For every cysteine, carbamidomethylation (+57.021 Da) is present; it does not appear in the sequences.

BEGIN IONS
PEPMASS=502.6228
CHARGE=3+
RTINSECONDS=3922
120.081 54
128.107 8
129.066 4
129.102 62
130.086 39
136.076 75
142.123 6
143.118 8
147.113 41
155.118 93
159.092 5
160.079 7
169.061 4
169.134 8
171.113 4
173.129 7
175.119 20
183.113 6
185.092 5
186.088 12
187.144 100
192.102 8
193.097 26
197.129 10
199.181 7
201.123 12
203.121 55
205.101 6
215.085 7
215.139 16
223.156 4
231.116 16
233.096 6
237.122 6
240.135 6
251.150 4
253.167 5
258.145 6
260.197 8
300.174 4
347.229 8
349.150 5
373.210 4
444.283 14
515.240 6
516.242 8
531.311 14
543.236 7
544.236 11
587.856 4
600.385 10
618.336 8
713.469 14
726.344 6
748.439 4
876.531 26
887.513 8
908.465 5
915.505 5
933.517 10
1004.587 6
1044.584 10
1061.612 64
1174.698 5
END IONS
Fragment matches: 147.11 y1 +K; 260.20 y2 +I; 347.23 y3 +S; 444.28 y4 +P; 600.39 y5 +R; 713.47 y6 +L; 876.53 y7 +Y; 1004.59 y8 +Q; 1061.61 y9 +G; 531.31 y9^2; 1174.70 y10 +I; 587.86 y10^2; 231.12 b2 +VM; 129.10 y1-18; 130.09 y1-17; 203.12 a2; 349.15 internal GQY; 136.08 imm Y
Proposed sequence: VMTIGQYLRPSIK (high, 99%)
PTMs: none
Calculated mass: 1504.8436 Da
Matched intensity: 45%
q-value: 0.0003
Protein match: Lipoyl synthase (lipA, P61199)
Protein positions: 232-244
Observed mass: 1504.847 Da

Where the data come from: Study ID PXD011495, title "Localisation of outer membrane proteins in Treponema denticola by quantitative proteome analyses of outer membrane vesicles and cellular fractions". Taxonomy: Treponema denticola ATCC 35405. SDS-PAGE for 6 min, in-gel trypsin digestion, Orbitrap (Q Exactive) LC-MS/MS, label-free quantification with MaxQuant. Sample conditions: strain: ATCC 35405. Digest: trypsin. Spectra from Q Exactive, fragmentation method HCD.